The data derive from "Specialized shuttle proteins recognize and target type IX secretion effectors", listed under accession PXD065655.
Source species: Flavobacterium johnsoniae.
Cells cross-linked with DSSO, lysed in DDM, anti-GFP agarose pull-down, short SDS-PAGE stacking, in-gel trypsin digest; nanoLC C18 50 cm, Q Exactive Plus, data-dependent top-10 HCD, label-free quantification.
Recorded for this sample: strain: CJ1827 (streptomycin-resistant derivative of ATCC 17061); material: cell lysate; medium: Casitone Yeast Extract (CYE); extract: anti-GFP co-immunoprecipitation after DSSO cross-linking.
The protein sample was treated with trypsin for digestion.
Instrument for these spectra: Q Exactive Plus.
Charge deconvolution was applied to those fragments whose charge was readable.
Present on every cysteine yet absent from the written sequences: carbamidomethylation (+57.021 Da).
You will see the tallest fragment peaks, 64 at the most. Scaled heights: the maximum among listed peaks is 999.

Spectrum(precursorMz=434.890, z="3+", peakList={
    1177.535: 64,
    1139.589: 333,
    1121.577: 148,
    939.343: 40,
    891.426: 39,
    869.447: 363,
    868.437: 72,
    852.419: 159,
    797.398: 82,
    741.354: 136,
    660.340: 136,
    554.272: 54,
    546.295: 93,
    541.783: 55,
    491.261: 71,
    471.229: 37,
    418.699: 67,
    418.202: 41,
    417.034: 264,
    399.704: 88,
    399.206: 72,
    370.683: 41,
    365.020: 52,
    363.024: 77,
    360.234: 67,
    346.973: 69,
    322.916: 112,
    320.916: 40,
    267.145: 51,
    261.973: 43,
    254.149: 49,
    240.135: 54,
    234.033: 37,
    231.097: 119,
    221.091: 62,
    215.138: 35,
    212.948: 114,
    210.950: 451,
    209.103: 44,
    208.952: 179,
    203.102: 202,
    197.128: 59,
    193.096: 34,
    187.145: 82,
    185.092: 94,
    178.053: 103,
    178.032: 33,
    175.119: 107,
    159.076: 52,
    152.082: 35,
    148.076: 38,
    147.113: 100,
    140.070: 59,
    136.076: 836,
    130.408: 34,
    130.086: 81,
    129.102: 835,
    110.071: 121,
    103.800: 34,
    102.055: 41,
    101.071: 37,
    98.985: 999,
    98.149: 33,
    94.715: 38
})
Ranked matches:
1) YGTIAHNADGKR (0.99)
Modifications: none | Calculated monoisotopic mass: 1301.6476 Da | Explained intensity: 28% | Backbone bonds with an ion: 9 of 11 | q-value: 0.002 | Observed mass: 1301.648 Da | Cleavage: one end was not made by the enzyme
Peak identities:
- imm(H), 110.071
- imm(Y), 136.076
- y1+, 175.119
- a2+, 193.096
- b2+, 221.091
- y3+, 360.234
- y7++, 399.206
- y9++, 491.261
- y10++, 541.783
- y5+, 546.295
- y6+, 660.340
- y7+, 797.398
- y8+, 868.437
- y11-H2O+, 1121.577
- y11+, 1139.589